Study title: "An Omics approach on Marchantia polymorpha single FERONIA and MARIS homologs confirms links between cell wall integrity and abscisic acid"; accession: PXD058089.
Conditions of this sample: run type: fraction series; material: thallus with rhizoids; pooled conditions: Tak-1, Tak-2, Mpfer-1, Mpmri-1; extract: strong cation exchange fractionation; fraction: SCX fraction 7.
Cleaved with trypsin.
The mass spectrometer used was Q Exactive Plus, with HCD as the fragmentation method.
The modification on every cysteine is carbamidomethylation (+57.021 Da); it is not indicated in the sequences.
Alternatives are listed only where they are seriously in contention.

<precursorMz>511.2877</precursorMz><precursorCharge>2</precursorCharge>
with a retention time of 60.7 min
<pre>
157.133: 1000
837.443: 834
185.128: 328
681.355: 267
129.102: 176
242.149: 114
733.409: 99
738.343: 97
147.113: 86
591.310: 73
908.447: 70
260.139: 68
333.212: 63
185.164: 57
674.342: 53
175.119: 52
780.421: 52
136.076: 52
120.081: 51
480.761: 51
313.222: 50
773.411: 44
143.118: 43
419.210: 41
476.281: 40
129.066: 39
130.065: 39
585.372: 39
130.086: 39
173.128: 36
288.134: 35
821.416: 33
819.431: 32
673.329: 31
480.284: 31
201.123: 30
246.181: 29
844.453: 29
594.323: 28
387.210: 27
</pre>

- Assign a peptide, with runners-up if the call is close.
  AIGVSNFSVK - confident

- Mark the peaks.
  a2 157.133; y8 837.443; b2 185.128; y6 681.355; y1-H2O 129.102; b3 242.149; y1 147.113; y3 333.212; y7 780.421; imm F 120.081; y1-NH3 130.086; y8-H2O 819.431; y4 480.284; y2 246.181; y5 594.323